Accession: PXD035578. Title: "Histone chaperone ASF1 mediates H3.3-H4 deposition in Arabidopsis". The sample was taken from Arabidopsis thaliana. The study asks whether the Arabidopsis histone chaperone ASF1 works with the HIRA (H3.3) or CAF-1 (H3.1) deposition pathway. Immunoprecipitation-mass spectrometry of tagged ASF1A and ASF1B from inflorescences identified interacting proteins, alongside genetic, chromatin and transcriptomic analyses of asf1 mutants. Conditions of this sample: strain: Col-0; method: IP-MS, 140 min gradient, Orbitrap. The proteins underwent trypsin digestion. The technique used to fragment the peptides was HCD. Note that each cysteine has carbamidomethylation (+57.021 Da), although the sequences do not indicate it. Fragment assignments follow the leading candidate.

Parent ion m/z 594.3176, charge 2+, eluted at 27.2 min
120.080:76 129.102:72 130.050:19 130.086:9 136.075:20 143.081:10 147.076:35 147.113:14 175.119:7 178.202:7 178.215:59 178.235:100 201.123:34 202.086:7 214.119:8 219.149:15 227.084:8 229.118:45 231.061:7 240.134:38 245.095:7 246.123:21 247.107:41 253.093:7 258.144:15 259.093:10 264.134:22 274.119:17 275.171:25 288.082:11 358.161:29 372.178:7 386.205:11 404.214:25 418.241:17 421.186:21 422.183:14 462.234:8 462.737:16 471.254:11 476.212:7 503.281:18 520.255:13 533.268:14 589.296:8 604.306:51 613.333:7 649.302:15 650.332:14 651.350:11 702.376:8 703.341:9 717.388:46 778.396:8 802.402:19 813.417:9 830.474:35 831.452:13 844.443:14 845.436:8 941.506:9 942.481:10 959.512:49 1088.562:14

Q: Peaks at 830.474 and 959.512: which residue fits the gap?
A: Gap of 129.038 observed, consistent with residue mass 129.043 for glutamate (E).

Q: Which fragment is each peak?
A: {"147.113": "y1 +K", "418.241": "y3 +RD", "533.268": "y4 +D", "604.306": "y5 +A", "717.388": "y6 +L", "830.474": "y7 +L", "959.512": "y8 +E", "1088.562": "y9 +E", "229.118": "b2 +VE", "358.161": "b3 +E", "129.102": "y1-H2O", "130.086": "y1-NH3", "941.506": "y8-H2O", "942.481": "y8-NH3", "201.123": "a2", "372.178": "internal EEL"}

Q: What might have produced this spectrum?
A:
* VEELLADRDK (confidence 0.99)

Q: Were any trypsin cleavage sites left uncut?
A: 1 in total, after R8.